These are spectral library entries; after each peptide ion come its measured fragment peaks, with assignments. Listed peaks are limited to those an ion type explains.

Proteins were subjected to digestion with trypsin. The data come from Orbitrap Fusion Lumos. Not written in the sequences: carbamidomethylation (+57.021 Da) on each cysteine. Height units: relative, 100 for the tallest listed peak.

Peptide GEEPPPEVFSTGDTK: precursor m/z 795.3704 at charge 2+
129.102 → 4 y(1)-H2O,
147.113 → 5 y(1),
159.076 → 10 a(2),
167.117 → 3 int. PP-CO,
187.071 → 17 b(2),
195.112 → 4 int. PP,
227.102 → 12 int. EP,
248.160 → 16 y(2),
324.152 → 7 int. EPP,
423.223 → 5 int. PPEV,
521.253 → 4 y(5),
580.285 → 4 y(11)-H2O(2+),
608.288 → 8 y(6),
755.357 → 12 y(7),
854.422 → 12 y(8),
983.472 → 8 y(9),
1080.520 → 52 y(10),
1177.571 → 100 y(11),
1274.622 → 40 y(12)
Reliability: 99%

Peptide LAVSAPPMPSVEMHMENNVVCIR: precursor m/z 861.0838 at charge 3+
104.053 → 3 imm(M),
110.071 → 4 imm(H),
141.102 → 1 int. AP-CO,
157.133 → 6 a(2),
169.097 → 3 int. AP,
175.119 → 4 y(1),
185.128 → 15 b(2),
187.107 → 1 int. VS,
195.113 → 3 int. PP,
201.105 → 4 int. PM-CO,
229.098 → 3 int. PM,
240.134 → 6 int. AVS-H2O,
258.144 → 3 int. AVS,
266.149 → 3 int. APP,
284.197 → 3 b(3),
326.152 → 8 int. PPM,
329.182 → 2 int. AVSA,
353.219 → 3 b(4)-H2O,
371.229 → 2 b(4),
413.202 → 4 int. PSVE,
424.255 → 1 b(5)-H2O,
448.233 → 5 y(3),
544.243 → 2 int. PSVEM,
547.302 → 5 y(4),
646.373 → 2 y(5),
681.302 → 3 int. PSVEMH,
760.411 → 3 y(6),
874.455 → 9 y(7),
1003.494 → 11 y(8),
1061.495 → 2 y(18)-H2O(2+),
1134.535 → 15 y(9),
1271.593 → 20 y(10),
1402.635 → 8 y(11),
1531.678 → 8 y(12),
1796.816 → 6 y(15)-H2O,
1814.831 → 43 y(15),
1945.866 → 11 y(16),
2042.921 → 18 y(17),
2122.949 → 7 y(18)-NH3,
2139.975 → 100 y(18)
Reliability: 99%

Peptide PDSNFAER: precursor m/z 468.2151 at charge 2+
120.080 → 1 imm(F),
158.092 → 2 y(1)-NH3,
175.119 → 16 y(1),
185.092 → 22 a(2),
202.082 → 2 int. SN,
213.086 → 22 b(2),
282.108 → 2 b(3)-H2O,
300.118 → 5 b(3),
304.161 → 4 y(2),
317.107 → 1 int. DSN,
349.150 → 2 int. SNF,
375.199 → 11 y(3),
396.151 → 2 b(4)-H2O,
397.135 → 2 b(4)-NH3,
414.158 → 2 b(4),
420.184 → 1 int. SNFA,
464.177 → 2 int. DSNF,
505.240 → 2 y(4)-NH3,
522.266 → 18 y(4),
619.283 → 3 y(5)-NH3,
636.309 → 14 y(5),
705.331 → 2 y(6)-H2O,
706.316 → 4 y(6)-NH3,
723.340 → 74 y(6),
820.358 → 7 y(7)-H2O,
821.345 → 8 y(7)-NH3,
838.367 → 100 y(7),
935.418 → 11 parent
Reliability: 99%

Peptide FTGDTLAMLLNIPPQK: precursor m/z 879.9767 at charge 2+
120.081 → 9 imm(F),
200.138 → 2 int. LN-CO,
215.140 → 2 int. TL,
221.129 → 9 a(2),
226.117 → 2 int. PQ,
228.134 → 2 int. LN,
249.123 → 5 b(2),
256.090 → 2 int. TGD-H2O,
258.143 → 2 y(2)-NH3,
274.103 → 6 int. TGD,
288.133 → 3 b(3)-H2O,
341.216 → 3 int. LLN,
372.223 → 17 y(3),
421.171 → 3 b(4),
451.263 → 5 y(4)-H2O,
469.276 → 100 y(4),
472.260 → 2 int. MLLN,
504.202 → 2 b(5)-H2O,
582.359 → 4 y(5),
696.396 → 4 y(6),
809.489 → 5 y(7),
922.571 → 4 y(8),
1124.640 → 7 y(10),
1510.828 → 2 y(14)
Reliability: 99%

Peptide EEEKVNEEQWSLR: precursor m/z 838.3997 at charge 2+
102.055 → 5 a(1),
159.091 → 1 imm(W),
175.119 → 12 y(1),
231.097 → 8 a(2),
240.134 → 30 int. EK-H2O,
241.081 → 12 b(2)-H2O,
244.092 → 1 int. NE,
258.144 → 6 int. EK,
259.092 → 12 b(2),
271.176 → 1 y(2)-NH3,
288.203 → 3 y(2),
339.203 → 2 int. EKV-H2O,
357.211 → 5 int. EKV,
370.124 → 3 b(3)-H2O,
375.234 → 10 y(3),
388.135 → 6 b(3),
498.219 → 3 b(4)-H2O,
501.196 → 1 int. NEEQ,
516.227 → 2 b(4),
544.286 → 2 y(4)-NH3,
561.314 → 10 y(4),
587.301 → 2 a(5),
597.286 → 17 b(5)-H2O,
615.297 → 9 b(5),
636.323 → 2 y(10)-NH3(2+),
672.346 → 3 y(5)-NH3,
689.371 → 16 y(5),
711.330 → 1 b(6)-H2O,
729.339 → 2 b(6),
765.365 → 1 y(12)-NH3(2+),
800.398 → 3 y(6)-H2O,
818.415 → 21 y(6),
930.436 → 1 y(7)-NH3,
947.456 → 21 y(7),
1043.484 → 2 y(8)-H2O,
1044.474 → 14 y(8)-NH3,
1061.497 → 100 y(8),
1143.544 → 4 y(9)-NH3,
1160.566 → 71 y(9),
1271.628 → 1 y(10)-NH3,
1288.663 → 21 y(10),
1399.684 → 4 y(11)-H2O,
1417.701 → 9 y(11),
1675.787 → 16 parent
Reliability: 99%